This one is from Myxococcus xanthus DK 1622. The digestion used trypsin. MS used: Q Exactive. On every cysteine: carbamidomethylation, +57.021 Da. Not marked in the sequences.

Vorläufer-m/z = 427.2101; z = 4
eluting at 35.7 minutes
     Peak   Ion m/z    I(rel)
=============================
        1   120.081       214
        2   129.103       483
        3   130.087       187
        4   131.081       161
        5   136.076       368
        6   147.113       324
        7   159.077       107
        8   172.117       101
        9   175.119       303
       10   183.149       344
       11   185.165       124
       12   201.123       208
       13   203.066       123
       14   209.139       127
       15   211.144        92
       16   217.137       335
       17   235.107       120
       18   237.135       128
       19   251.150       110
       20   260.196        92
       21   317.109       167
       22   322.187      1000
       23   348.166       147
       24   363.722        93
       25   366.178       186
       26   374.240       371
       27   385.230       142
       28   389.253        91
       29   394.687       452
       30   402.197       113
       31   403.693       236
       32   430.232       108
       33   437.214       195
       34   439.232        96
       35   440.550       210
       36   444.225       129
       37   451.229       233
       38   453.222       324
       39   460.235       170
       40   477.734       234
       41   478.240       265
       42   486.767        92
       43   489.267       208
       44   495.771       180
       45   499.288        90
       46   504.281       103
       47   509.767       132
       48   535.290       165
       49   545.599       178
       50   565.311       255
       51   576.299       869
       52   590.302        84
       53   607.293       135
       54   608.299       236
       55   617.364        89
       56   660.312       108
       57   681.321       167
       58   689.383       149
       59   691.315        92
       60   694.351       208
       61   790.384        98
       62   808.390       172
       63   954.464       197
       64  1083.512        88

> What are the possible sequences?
{"ASDIHVEPYEKDFR": "secure"}

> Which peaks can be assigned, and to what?
120.08 = F immonium; 131.08 = a2; 136.08 = Y immonium; 159.08 = b2; 175.12 = y1; 322.19 = y2; 366.18 = int(DIH); 437.21 = y3; 440.55 = y10³⁺; 477.73 = y7²⁺; 478.24 = y11³⁺; 545.60 = y13³⁺; 565.31 = y4; 660.31 = y10²⁺; 694.35 = y5; 954.46 = y7; 1083.51 = y8

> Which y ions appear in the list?
y1, y2, y3, y4, y5, y7, y8, y10, y11 and y13.